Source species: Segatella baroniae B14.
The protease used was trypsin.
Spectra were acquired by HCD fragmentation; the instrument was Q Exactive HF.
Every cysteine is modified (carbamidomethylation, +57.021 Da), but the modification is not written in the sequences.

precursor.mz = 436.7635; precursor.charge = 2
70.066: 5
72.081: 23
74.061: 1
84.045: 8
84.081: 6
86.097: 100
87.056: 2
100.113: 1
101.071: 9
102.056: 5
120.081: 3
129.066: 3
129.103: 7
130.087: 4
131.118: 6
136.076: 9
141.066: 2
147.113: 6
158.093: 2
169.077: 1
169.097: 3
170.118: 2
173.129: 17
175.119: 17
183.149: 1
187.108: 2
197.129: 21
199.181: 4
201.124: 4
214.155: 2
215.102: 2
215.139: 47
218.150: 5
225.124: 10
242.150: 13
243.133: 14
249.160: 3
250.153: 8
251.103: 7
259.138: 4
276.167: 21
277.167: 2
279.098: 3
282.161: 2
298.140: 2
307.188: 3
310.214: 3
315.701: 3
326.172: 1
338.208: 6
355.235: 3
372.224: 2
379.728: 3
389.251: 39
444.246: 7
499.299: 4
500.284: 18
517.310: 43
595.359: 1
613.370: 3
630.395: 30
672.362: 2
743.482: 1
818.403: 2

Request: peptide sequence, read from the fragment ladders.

Precursor m/z 436.7635 at 2+ works out to 871.512 Da neutral mass.

y ladder (C-terminus first), start = water + proton (19.018):
y1 175.119: +156.101 = R
y2 276.167: +101.048 = T
y3 389.251: +113.084 = L/I
y4 517.310: +128.059 = Q
y5 630.395: +113.085 = L/I
y6 743.482: +113.087 = L/I
Between the last y ion and the whole peptide (MH+): 129.04 = E

The sequence assigned to this spectrum is ELLQITR, and its computed mass is 871.513 Da. The steps do not tell L from I, so the letters chosen there are not shown by the ladders.

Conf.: secure, 99%
Peak identities: immonium T = 74.061, immonium E-H2O = 84.045, immonium L/I = 86.097, immonium Q = 101.071, a1 = 102.056, y1-NH3 = 158.093, y1 = 175.119, int. LQ-CO = 214.155, a2 = 215.139, b2-H2O = 225.124, int. LQ = 242.150, b2 = 243.133, y4-H2O 2+ = 250.153, y2-NH3 = 259.138, y2 = 276.167, y5-NH3 2+ = 307.188, y5 2+ = 315.701, b3-H2O = 338.208, int. LLQ = 355.235, y3-NH3 = 372.224, y3 = 389.251, y4-H2O = 499.299, y4-NH3 = 500.284, y4 = 517.310, y5-NH3 = 613.370, y5 = 630.395, y6 = 743.482